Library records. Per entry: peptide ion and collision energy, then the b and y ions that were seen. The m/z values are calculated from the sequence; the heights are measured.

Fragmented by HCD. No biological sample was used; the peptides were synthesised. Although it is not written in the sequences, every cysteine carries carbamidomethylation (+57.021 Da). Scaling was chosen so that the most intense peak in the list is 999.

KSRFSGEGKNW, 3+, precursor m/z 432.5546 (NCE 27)
205.097 250 y1
303.672 20 b5(2+)
319.140 150 y2
332.182 10 b6(2+)
396.704 50 b7(2+)
425.214 60 b8(2+)
447.235 10 y3
489.262 350 b9(2+)
504.257 110 y4
540.765 50 y9(2+)
546.283 330 b10(2+)
584.281 999 y10(2+)
633.299 20 y5
663.357 10 b6
690.321 40 y6
792.400 40 b7
849.421 180 b8
977.516 10 b9

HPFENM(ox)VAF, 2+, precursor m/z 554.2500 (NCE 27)
166.086 440 y1
235.119 40 b2
237.123 290 y2
313.140 40 b5(2+)
382.187 10 b3
386.658 999 b6(2+)
436.192 150 b7(2+)
471.711 30 b8(2+)
511.230 10 b4
625.273 220 b5
772.308 719 b6
871.377 420 b7
942.414 190 b8

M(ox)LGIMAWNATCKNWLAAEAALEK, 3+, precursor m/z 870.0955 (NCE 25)
147.113 111 y1
261.127 259 b2
276.155 74 y2
318.148 185 b3
389.239 74 y3
431.232 185 b4
458.261 37 y9(2+)
460.277 111 y4
531.314 111 y5
562.273 185 b5
633.310 148 b6
660.356 148 y6
672.370 74 y12(2+)
731.393 333 y7
752.385 148 y13(2+)
754.346 222 b13(2+)
802.430 999 y8
802.909 111 y14(2+)
819.389 111 b7
838.427 185 y15(2+)
847.386 481 b14(2+)
895.449 370 y16(2+)
903.928 296 b15(2+)
915.515 629 y9
933.432 74 b8
939.447 74 b16(2+)
974.965 37 b17(2+)
988.488 481 y17(2+)
1024.007 703 y18(2+)
1075.005 74 b19(2+)
1089.527 703 y19(2+)
1101.594 111 y10
1105.517 37 b10
1110.524 74 b20(2+)
1146.069 333 y20(2+)
1167.066 74 b21(2+)
1174.580 703 y21(2+)
1215.637 111 y11
1231.122 74 y22(2+)
1265.548 37 b11

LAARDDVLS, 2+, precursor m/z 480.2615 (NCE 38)
106.050 130 y1
185.128 40 b2
219.134 60 y2
321.664 40 b6(2+)
412.267 20 b4
527.294 20 b5
642.321 999 b6
741.389 410 b7
775.394 30 y7
846.432 30 y8
854.473 30 b8

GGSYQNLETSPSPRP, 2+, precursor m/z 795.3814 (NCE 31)
202.082 110 b3
365.146 80 b4
369.224 190 y3
456.257 90 y4
493.204 70 b5
553.309 639 y5
607.247 40 b6
640.341 490 y6
720.331 100 b7
741.389 649 y7
870.432 999 y8
983.516 480 y9
1097.559 709 y10
1225.617 270 y11

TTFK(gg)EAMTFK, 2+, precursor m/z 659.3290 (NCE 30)
147.113 490 y1
203.103 290 b2
294.181 240 y2
395.229 290 y3
484.747 170 y7(2+)
526.269 190 y4
558.281 999 y8(2+)
592.309 60 b4
597.307 330 y5
608.805 180 y9(2+)
726.349 739 y6
792.389 60 b6
923.429 60 b7
968.487 559 y7
1115.555 579 y8
1216.603 70 y9